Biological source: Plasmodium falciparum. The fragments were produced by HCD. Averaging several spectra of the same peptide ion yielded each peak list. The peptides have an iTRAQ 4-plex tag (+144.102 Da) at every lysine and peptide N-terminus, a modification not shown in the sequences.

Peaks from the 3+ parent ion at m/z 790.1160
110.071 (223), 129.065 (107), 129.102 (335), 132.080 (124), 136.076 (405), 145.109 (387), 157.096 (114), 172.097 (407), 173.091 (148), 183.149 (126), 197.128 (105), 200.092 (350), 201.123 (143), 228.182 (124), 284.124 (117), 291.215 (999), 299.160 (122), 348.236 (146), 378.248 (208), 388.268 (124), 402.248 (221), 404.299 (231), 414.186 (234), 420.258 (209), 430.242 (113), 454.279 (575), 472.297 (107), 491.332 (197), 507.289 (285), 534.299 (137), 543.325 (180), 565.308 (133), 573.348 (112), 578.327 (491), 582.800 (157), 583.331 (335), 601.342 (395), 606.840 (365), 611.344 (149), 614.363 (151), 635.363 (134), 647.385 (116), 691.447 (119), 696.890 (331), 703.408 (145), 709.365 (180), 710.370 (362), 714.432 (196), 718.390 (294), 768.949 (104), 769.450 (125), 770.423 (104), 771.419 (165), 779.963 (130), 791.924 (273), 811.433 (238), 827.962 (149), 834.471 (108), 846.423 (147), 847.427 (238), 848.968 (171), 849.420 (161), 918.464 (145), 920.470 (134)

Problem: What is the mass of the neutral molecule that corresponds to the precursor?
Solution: The calculation (m/z − 1.00728) × 3 returns 2367.326 Da.

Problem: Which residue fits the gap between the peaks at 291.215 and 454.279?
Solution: Measured gap 163.064 versus residue mass 163.063: a match to tyrosine (Y).

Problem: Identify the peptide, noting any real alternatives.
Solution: LQSQLLSLEKEVEEYK, probability 99%

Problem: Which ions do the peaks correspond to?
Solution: y1 = 291.215 | y2 = 454.279 | imm. Y = 136.076 | b4 = 601.342 | tag ion = 145.109 | y7²⁺ = 606.840 | y5 = 811.433 | b5 = 714.432 | y10²⁺ = 771.419 | y11²⁺ = 827.962 | y3-H2O = 565.308 | a4 = 573.348

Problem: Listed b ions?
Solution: b4 and b5.

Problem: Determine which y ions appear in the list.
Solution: y1, y2, y5, y7, y10 and y11.